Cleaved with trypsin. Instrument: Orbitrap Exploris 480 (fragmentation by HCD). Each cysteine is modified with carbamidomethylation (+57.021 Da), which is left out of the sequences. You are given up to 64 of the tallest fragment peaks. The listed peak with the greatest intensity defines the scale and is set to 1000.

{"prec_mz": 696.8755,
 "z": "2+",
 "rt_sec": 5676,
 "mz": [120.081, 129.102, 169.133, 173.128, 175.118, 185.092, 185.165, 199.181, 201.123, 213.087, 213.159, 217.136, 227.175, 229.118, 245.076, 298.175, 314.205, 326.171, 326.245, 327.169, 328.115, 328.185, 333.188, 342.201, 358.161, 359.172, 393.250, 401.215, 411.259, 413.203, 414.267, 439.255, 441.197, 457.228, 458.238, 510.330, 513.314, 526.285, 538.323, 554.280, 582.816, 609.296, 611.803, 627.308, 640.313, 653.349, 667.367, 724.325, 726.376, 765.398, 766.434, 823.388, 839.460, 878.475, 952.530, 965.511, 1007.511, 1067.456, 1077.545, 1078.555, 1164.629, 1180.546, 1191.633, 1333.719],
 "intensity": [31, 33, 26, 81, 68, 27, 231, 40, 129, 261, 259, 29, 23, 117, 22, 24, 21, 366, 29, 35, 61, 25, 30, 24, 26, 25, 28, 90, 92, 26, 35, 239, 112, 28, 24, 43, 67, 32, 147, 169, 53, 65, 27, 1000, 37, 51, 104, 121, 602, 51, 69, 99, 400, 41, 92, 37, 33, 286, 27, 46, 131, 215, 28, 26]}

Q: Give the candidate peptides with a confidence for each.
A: IDPDLIVPEPER, probability 99%

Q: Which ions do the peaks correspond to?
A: y1 = 175.118; y3 = 401.215; y5 = 627.308; y6 = 726.376; y7 = 839.460; y10 = 1164.629; y10²⁺ = 582.816; b2 = 229.118; b3 = 326.171; b4 = 441.197; b5 = 554.280; b6 = 667.367; b7 = 766.434; y5-H2O = 609.296; a2 = 201.123; a3 = 298.175; a4 = 413.203; a5 = 526.285; int(DP-CO) = 185.092; int(IV-CO) = 185.165; int(LI-CO) = 199.181; int(DP) = 213.087; int(IV) = 213.159; int(LI) = 227.175; int(LIV) = 326.245; int(DPD) = 328.115; int(DLI) = 342.201; int(PDLI) = 439.255; int(PDLIV) = 538.323